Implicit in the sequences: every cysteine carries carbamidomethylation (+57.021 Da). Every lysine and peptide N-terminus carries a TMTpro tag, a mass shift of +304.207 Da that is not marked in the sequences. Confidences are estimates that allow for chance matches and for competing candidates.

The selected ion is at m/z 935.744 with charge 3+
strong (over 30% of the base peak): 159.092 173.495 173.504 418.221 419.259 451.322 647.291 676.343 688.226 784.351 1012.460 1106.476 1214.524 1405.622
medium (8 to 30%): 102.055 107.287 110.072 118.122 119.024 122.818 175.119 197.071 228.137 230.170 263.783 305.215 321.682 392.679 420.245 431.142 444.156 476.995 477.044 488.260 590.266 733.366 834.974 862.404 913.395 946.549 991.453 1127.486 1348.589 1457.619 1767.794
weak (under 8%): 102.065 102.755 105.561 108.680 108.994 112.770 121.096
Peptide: NPCGEEDLEGWSDVEHGGDGWR - 0.99
Monoisotopic mass: 2804.2057 Da
Matched intensity: 64%
Backbone bonds with an ion: 17 of 21
Organism: Mus musculus
Neutral mass: 2804.210 Da
Order taken from the database: P2-C3, L8-E9, G18-D19, G20-W21
Peak identities: [(419.259, "b1"), (418.221, "y3"), (647.291, "y6"), (159.092, "imm W"), (1214.524, "y11"), (1106.476, "b7"), (784.351, "y7"), (1012.460, "y9"), (1405.622, "b10"), (676.343, "b3"), (688.226, "int PCGEED"), (913.395, "y8"), (305.215, "cleaved tag"), (110.072, "imm H"), (1457.619, "y13"), (733.366, "b4"), (1127.486, "y10"), (175.119, "y1"), (862.404, "b5"), (392.679, "y7 2+"), (1348.589, "b9"), (991.453, "b6"), (431.142, "int GEED"), (590.266, "y5"), (444.156, "int PCGE"), (102.055, "imm E")]

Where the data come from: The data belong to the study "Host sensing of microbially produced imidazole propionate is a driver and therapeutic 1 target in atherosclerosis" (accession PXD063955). Species: Mus musculus. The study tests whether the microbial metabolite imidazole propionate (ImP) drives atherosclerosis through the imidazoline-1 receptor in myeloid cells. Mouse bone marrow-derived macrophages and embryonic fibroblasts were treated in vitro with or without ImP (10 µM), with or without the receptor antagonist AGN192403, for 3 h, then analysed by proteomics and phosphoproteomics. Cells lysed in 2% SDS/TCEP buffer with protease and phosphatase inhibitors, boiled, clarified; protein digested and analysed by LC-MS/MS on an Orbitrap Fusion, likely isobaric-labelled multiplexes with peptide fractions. The proteins had been digested by trypsin. Instrument and fragmentation method: Orbitrap Fusion, HCD.